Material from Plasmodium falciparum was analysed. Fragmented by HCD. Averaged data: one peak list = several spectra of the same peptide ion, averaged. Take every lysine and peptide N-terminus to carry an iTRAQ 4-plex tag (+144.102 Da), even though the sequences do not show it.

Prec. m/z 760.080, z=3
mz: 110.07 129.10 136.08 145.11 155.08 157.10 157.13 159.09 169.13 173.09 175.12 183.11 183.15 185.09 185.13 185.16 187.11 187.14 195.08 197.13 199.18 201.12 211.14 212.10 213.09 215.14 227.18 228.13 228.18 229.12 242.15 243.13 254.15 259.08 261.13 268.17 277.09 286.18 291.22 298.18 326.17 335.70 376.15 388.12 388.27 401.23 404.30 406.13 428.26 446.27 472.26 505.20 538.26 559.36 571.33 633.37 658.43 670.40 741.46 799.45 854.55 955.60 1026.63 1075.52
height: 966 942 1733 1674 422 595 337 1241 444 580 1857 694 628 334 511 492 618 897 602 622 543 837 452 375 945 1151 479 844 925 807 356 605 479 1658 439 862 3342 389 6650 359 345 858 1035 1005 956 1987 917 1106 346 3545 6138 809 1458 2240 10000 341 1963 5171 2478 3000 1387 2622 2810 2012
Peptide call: ANAAVVEM[Oxidation]ELATLM[Oxidation]VIGTLR [high]
Molecular formula: C95[13C]3H172N25[15N]O31S2; Theoretical neutral mass: 2277.2194 Da; Intensity explained: 72%; Bond coverage: 10 of 19; Species: Plasmodium falciparum; Order not fixed by the main ion series: A1-A3, M8-E9, L10-M14, G17-L19
What each peak is: {"145.11": "intact tag", "155.08": "int(AT-H2O)", "157.13": "int(LA-CO)", "173.09": "int(AT)", "175.12": "y1", "185.13": "int(LA)", "187.14": "int(TL-CO)", "197.13": "int(TL-H2O)", "201.12": "int(VE-CO)", "215.14": "int(TL)", "229.12": "int(VE)", "242.15": "int(AAV)", "243.13": "int(EL)", "259.08": "int(EM[Oxidation]-H2O)", "261.13": "int(LM[Oxidation])", "268.17": "int(LAT-H2O)", "277.09": "int(EM[Oxidation])", "286.18": "int(LAT)", "376.15": "int(VEM[Oxidation])", "388.12": "int(EM[Oxidation]E-H2O)", "401.23": "b3", "406.13": "int(EM[Oxidation]E)", "428.26": "y4-H2O", "446.27": "y4", "472.26": "b4", "505.20": "int(VEM[Oxidation]E)", "559.36": "y5", "571.33": "b5", "658.43": "y6", "670.40": "b6", "741.46": "y7-CH4SO", "799.45": "b7", "854.55": "y8-CH4SO", "955.60": "y9-CH4SO", "1026.63": "y10-CH4SO", "1075.52": "b9"}